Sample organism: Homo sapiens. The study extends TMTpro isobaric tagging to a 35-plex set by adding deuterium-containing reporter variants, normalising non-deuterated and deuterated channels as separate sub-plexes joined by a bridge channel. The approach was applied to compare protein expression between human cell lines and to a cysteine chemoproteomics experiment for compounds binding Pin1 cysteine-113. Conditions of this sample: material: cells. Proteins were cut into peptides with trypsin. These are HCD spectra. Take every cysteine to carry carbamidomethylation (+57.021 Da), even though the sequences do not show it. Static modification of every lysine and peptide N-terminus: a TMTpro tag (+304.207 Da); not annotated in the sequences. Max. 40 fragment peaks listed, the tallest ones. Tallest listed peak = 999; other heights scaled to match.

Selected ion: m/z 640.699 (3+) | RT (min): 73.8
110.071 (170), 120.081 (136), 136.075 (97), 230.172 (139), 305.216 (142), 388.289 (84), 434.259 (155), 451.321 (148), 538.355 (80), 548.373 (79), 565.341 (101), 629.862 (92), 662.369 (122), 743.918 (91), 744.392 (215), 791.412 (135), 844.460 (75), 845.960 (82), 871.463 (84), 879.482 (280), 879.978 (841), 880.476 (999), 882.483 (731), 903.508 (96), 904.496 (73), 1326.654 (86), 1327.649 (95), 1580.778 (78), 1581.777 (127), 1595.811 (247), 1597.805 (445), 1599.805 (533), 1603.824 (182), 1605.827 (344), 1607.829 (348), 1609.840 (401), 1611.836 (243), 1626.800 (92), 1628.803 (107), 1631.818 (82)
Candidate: EVEELILTESK, carrying a sodium ion in place of a proton (+21.982 Da) at an undetermined site
Estimated confidence: about even, 40%
Other candidates: none of these (about even, 60%)
Measured neutral mass: 1919.075 Da
Labelled peaks:
110.071 170 ?
120.081 136 ?
136.075 97 ?
230.172 139 ?
305.216 142 cleaved tag
388.289 84 ?
434.259 155 b1
451.321 148 y1
538.355 80 y2
548.373 79 ?
565.341 101 y7(2+)
629.862 92 y8(2+)
662.369 122 b3
743.918 91 y10(2+)
744.392 215 ?
791.412 135 b4
844.460 75 ?
845.960 82 ?
871.463 84 ?
879.482 280 ?
879.978 841 ?
880.476 999 ?
882.483 731 ?
903.508 96 y5
904.496 73 b5
1326.654 86 ?
1327.649 95 ?
1580.778 78 ?
1581.777 127 ?
1595.811 247 ?
1597.805 445 ?
1599.805 533 ?
1603.824 182 ?
1605.827 344 ?
1607.829 348 ?
1609.840 401 ?
1611.836 243 ?
1626.800 92 ?
1628.803 107 ?
1631.818 82 ?